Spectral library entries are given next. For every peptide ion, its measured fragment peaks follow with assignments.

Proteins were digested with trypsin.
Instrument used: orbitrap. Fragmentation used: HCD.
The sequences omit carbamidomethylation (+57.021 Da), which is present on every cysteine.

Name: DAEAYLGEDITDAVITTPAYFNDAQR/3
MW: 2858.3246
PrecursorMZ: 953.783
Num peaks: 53
102.055 4 imm(E)
119.047 3
120.081 4 imm(F)
136.075 14 imm(Y)
141.102 12 int. PA-CO
159.076 14 a2
159.112 3
163.111 3
163.758 3
169.096 13 int. PA
169.949 4
175.118 11 y1
187.070 30 b2
201.086 15 int. AE
201.121 3
227.102 6
244.164 4
272.123 5 int. AEA
288.116 4 a3
302.095 4 int. GED
316.112 41 b3
374.213 19 y3
387.148 42 b4
417.484 3
434.156 4
505.191 4
516.226 6
522.215 4 a5
541.255 24 y9²⁺
542.251 5
550.211 22 b5
603.281 4 y5
615.296 3
663.299 6 b6
702.287 4
744.340 4
750.346 13 y6
801.353 8
825.436 4
913.403 17 y7
914.425 5
984.437 4
985.457 4
1081.500 100 y9
1083.494 14
1182.548 21 y10
1183.536 10
1247.553 5
1283.594 27 y11
1284.581 17
1327.896 4
1364.574 4 b13
1396.666 19 y12
Confidence in the match: 99%

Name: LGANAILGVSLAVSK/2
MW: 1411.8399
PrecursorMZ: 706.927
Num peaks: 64
120.081 22
129.102 21 y1-H2O
130.066 7
133.061 9
136.076 50
147.113 14 y1
157.134 7
159.092 14
171.113 20 b2
175.119 8
186.087 16 int. AN
226.119 17
226.447 11
226.475 8
227.175 8 int. IL
233.129 9
234.145 25 y2
242.151 7 b3
243.109 7 int. GAN
250.119 10
257.125 7 int. ANA
261.124 11
261.156 14
283.142 18
299.171 7 int. NAI
311.174 11
314.146 20 int. GANA
325.186 15
333.212 7 y3
339.166 13 b4-NH3
356.193 17 b4
382.207 33
389.181 40
390.193 20
399.236 11 a5
404.250 14 y4
410.201 33 b5-NH3
427.228 33 b5
428.245 9
488.250 20
495.292 24
503.281 7
512.320 11 a6
517.335 9 y5
523.290 18 b6-NH3
527.318 11
540.313 12 b6
541.331 11
559.829 7
568.344 32
604.366 18 y6
613.331 10
689.362 8
703.440 13 y7
760.455 83 y8
839.406 7
873.540 100 y9
874.532 31
886.557 14
900.520 11
986.627 42 y10
1057.664 15 y11
1088.605 9
1187.641 9
Confidence in the match: 99%